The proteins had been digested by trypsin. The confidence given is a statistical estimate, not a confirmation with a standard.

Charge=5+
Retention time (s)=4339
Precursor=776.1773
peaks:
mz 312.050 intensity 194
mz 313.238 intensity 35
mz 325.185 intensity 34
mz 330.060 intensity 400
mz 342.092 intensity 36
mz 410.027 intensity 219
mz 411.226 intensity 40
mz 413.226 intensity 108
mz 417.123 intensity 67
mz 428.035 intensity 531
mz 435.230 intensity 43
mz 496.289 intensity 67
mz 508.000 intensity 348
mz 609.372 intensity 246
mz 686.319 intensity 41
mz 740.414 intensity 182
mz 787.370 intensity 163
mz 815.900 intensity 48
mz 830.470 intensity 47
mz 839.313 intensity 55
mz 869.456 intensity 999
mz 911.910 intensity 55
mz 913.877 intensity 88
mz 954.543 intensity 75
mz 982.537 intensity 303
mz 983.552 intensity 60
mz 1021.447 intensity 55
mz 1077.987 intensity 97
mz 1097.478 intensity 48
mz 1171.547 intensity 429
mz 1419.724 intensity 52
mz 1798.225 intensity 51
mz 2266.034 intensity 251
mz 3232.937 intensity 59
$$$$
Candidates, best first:
* RLPELMELVGEDDILILTADHGC(+57.02)DPTWTGTDHTR - 0.90
Mods: carbamidomethylation on C23
Calculated mass: 3875.8458 Da
Intensity explained: 51%
Backbone bonds with an ion: 10 of 33
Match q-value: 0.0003
Precursor neutral mass: 3875.850 Da
Stretches of unproven order: R1-E4, V9-T18, A19-D24, P25-W27, G29-D31, H32-R34
Assigned peaks:
m/z 413.226: y3
m/z 417.123: int GEDD
m/z 435.230: b7²⁺
m/z 496.289: b4
m/z 609.372: b5
m/z 686.319: y6
m/z 740.414: b6
m/z 787.370: y7
m/z 869.456: b7
m/z 913.877: y16²⁺
m/z 954.543: a8
m/z 982.537: b8
m/z 1171.547: y10